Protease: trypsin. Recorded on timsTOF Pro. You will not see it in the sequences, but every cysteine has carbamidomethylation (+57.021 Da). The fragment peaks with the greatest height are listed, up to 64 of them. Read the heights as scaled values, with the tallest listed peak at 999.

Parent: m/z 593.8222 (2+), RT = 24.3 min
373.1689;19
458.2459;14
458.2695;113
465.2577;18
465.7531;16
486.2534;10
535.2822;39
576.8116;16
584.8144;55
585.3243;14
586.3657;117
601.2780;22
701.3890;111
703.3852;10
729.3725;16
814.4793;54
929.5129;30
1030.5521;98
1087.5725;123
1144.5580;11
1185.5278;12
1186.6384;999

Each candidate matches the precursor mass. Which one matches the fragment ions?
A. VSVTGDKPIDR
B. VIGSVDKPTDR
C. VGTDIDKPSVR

Option C.

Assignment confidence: confident, 99%
Peak assignments: {"1186.6384": "precursor", "1087.5725": "y(10)", "586.3657": "y(5)", "458.2695": "y(4)", "701.3890": "y(6)", "1030.5521": "y(9)", "584.8144": "precursor-H2O++", "814.4793": "y(7)", "535.2822": "y(10)-H2O++", "929.5129": "y(8)", "601.2780": "b(6)", "373.1689": "b(4)", "465.2577": "y(8)++", "729.3725": "b(7)", "486.2534": "b(5)"}